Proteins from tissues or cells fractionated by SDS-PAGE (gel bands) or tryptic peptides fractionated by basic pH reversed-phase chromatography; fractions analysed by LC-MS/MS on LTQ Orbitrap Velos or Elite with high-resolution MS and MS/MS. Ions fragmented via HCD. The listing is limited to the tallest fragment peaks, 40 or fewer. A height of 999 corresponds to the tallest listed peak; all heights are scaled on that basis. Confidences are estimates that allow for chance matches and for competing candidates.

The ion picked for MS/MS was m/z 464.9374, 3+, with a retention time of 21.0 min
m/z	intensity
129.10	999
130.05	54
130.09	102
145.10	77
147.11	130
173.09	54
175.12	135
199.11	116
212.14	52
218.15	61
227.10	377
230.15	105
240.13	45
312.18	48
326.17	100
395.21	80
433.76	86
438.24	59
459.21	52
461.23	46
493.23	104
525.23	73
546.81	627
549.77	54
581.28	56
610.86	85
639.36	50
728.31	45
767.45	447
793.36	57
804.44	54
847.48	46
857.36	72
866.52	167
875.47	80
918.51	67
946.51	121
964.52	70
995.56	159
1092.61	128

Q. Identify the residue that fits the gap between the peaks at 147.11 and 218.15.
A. The peaks are 71.04 apart, matching alanine (A) with residue mass 71.04.

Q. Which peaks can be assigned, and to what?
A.
147.11	y1
218.15	y2
145.10	y3++
767.45	y7
866.52	y8
433.76	y8++
995.56	y9
1092.61	y10
546.81	y10++
610.86	y11++
173.09	b2
129.10	y1-H2O
130.09	y1-NH3
326.17	internal PEV

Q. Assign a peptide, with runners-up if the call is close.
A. ATKPEVPRPQAAK
Estimated probability: 99%

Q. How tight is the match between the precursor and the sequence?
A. Calculated m/z 464.9368 implies an error of +1.3 ppm.

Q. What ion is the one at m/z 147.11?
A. m/z 147.11 is assigned as y1, that is, the last residue (K), charge 1+.